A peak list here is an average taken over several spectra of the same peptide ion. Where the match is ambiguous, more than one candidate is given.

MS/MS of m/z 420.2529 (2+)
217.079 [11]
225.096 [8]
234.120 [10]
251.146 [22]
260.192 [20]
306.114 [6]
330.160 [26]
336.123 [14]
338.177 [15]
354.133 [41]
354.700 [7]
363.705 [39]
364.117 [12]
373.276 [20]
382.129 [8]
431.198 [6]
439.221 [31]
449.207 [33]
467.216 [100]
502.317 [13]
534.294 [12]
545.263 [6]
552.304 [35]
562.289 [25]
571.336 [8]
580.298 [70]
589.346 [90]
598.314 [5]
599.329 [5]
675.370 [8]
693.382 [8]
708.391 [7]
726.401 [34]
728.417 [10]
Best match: LHSELLK (confident, 99%)
Mods: none | Molecular formula: C38H66N10O11 | Monoisotopic mass: 838.4913 Da | Explained intensity: 90% | Residues the ladder does not order: none
Assigned peaks: y2 +LK = 260.192; y3 +L = 373.276; y4 +E = 502.317; y5 +S = 589.346; y6 +H = 726.401; y6^2 = 363.705; b2 +LH = 251.146; b3 +S = 338.177; b4 +E = 467.216; b5 +L = 580.298; b6 +L = 693.382; y5-H2O = 571.336; y6-H2O = 708.391; y6-H2O^2 = 354.700; b4-H2O = 449.207; b5-H2O = 562.289; b6-H2O = 675.370; a4 = 439.221; a5 = 552.304; internal SE = 217.079; internal HS = 225.096; internal SEL = 330.160; internal HSE-H2O = 336.123; internal HSE = 354.133

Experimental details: The sample was taken from Zea mays. How were the ions fragmented? By CID.